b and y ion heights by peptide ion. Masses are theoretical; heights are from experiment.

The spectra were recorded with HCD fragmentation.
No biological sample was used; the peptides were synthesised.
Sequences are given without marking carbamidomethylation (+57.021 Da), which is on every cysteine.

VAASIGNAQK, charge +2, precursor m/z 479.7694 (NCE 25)
147.113 [37] (y1)
171.113 [688] (b2)
242.150 [181] (b3)
275.171 [24] (y2)
315.682 [38] (y6^2)
329.182 [80] (b4)
346.208 [24] (y3)
359.198 [30] (y7^2)
394.717 [103] (y8^2)
430.235 [38] (y9^2)
442.266 [31] (b5)
460.251 [38] (y4)
499.287 [3] (b6)
517.273 [482] (y5)
613.330 [7] (b7)
630.357 [235] (y6)
684.367 [5] (b8)
717.389 [463] (y7)
788.426 [1000] (y8)
812.426 [9] (b9)
859.463 [294] (y9)

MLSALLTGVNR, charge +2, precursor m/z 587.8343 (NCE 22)
175.119 [33] (y1)
245.132 [610] (b2)
289.162 [100] (y2)
332.164 [144] (b3)
386.737 [22] (y7^2)
388.230 [77] (y3)
403.201 [223] (b4)
422.256 [12] (y8^2)
445.252 [592] (y4)
465.772 [104] (y9^2)
516.285 [410] (b5)
522.314 [68] (y10^2)
546.299 [890] (y5)
629.369 [240] (b6)
659.383 [920] (y6)
730.417 [137] (b7)
772.468 [419] (y7)
787.438 [18] (b8)
843.505 [207] (y8)
886.507 [28] (b9)
930.537 [1000] (y9)
1000.550 [7] (b10)
1043.621 [62] (y10)

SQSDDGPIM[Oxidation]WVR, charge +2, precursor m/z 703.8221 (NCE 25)
175.119 [221] (y1)
216.098 [948] (b2)
274.187 [131] (y2)
303.130 [165] (b3)
409.223 [12] (y6^2)
418.157 [71] (b4)
437.734 [21] (y7^2)
460.267 [238] (y3)
495.247 [34] (y8^2)
533.184 [129] (b5)
590.205 [19] (b6)
596.277 [80] (y10^2)
607.302 [250] (y4)
660.306 [44] (y11^2)
720.386 [40] (y5)
800.342 [39] (b8)
817.439 [307] (y6)
874.460 [518] (y7)
947.378 [41] (b9)
989.487 [234] (y8)
1104.514 [273] (y9)
1133.457 [31] (b10)
1191.546 [1000] (y10)
1232.525 [47] (b11)

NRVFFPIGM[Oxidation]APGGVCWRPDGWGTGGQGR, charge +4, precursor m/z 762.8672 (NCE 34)
175.119 [105] (y1)
232.140 [17] (y2)
259.148 [10] (b4^2)
271.151 [43] (b2)
332.682 [47] (b5^2)
370.220 [39] (b3)
381.208 [307] (b6^2)
415.202 [88] (y12^3)
417.220 [15] (y4)
437.750 [31] (b7^2)
466.261 [195] (b8^2)
474.242 [54] (y5)
517.288 [191] (b4)
539.779 [46] (b9^2)
575.290 [38] (y6)
575.297 [38] (b10^2)
622.300 [37] (y12^2)
632.311 [81] (y7)
633.960 [244] (y18^3)
657.639 [17] (y19^3)
664.357 [826] (b5)
715.340 [68] (y13^2)
761.409 [28] (b6)
795.355 [154] (y14^2)
818.390 [18] (y8)
844.889 [29] (y15^2)
873.400 [117] (y16^2)
875.412 [333] (y9)
901.911 [336] (y17^2)
931.515 [304] (b8)
950.437 [1000] (y18^2)
985.956 [138] (y19^2)
990.439 [16] (y10)
1078.550 [48] (b9)
1087.492 [92] (y11)
1087.984 [32] (y21^2)
1149.587 [69] (b10)

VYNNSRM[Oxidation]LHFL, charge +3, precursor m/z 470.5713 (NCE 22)
132.102 [37] (y1)
263.139 [92] (b2)
279.170 [32] (y2)
377.182 [8] (b3)
416.229 [14] (y3)
460.245 [12] (y7^2)
517.266 [56] (y8^2)
566.272 [63] (b9^2)
574.287 [931] (y9^2)
639.806 [11] (b10^2)
655.819 [1000] (y10^2)

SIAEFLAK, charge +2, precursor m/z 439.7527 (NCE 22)
147.113 [8] (y1)
201.123 [263] (b2)
218.150 [18] (y2)
272.160 [24] (b3)
331.234 [9] (y3)
339.695 [10] (y6^2)
396.237 [23] (y7^2)
401.203 [4] (b4)
478.302 [34] (y4)
548.271 [1] (b5)
607.345 [66] (y5)
661.356 [2] (b6)
678.382 [1000] (y6)
732.393 [1] (b7)
791.466 [8] (y7)

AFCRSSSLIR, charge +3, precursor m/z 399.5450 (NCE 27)
175.119 [95] (y1)
201.147 [3] (y3^2)
219.113 [31] (b2)
244.663 [2] (y4^2)
268.126 [5] (b4^2)
288.203 [66] (y2)
311.642 [3] (b5^2)
331.695 [2] (y6^2)
379.143 [2] (b3)
401.287 [33] (y3)
409.746 [40] (y7^2)
488.319 [58] (y4)
489.761 [1000] (y8^2)
563.295 [440] (y9^2)
575.351 [19] (y5)
622.277 [4] (b5)
662.383 [32] (y6)
709.309 [6] (b6)
796.341 [7] (b7)

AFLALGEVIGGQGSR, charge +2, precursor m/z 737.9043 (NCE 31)
175.119 [135] (y1)
219.113 [385] (b2)
319.172 [54] (y3)
332.197 [578] (b3)
403.234 [388] (b4)
504.252 [174] (y5)
516.318 [53] (b5)
561.274 [476] (y6)
674.358 [368] (y7)
702.382 [67] (b7)
702.386 [67] (y14^2)
773.426 [308] (y8)
801.451 [79] (b8)
902.469 [193] (y9)
959.490 [1000] (y10)
1072.575 [389] (y11)
1143.612 [277] (y12)
1256.696 [73] (y13)